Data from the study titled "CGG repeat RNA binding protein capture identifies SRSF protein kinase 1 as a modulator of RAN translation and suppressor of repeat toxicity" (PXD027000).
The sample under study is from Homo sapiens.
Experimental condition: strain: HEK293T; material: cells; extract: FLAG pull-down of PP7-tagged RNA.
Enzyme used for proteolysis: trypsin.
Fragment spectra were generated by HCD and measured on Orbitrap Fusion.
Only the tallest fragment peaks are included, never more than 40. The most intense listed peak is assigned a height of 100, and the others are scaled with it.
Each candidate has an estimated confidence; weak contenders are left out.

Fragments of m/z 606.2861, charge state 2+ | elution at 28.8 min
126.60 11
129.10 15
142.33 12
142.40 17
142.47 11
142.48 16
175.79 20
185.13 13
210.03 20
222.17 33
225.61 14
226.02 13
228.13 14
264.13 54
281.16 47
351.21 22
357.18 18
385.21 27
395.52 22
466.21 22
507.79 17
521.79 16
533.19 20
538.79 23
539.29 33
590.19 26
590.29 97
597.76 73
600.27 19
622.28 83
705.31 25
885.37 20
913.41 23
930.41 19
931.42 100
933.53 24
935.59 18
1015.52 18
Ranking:
  NR[Label:13C(6)15N(4)]PEDYQGGR[Label:13C(6)15N(4)] (0.99)
Modified residues: a heavy SILAC label on R2 and a heavy SILAC label on R10 | Theoretical neutral mass: 1210.5594 Da | Error: -1.4 ppm | Matched intensity: 50% | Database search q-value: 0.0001 | Protein: Protein disulfide-isomerase A6 (PDIA6, Q15084) | Location: 109-118
Fragment ions: 931.42 (y8), 590.29 (y5), 622.28 (b5), 597.76 (p-17^2+), 264.13 (b2-17), 281.16 (b2), 705.31 (y6), 913.41 (b7), 466.21 (y8^2+), 185.13 (y1)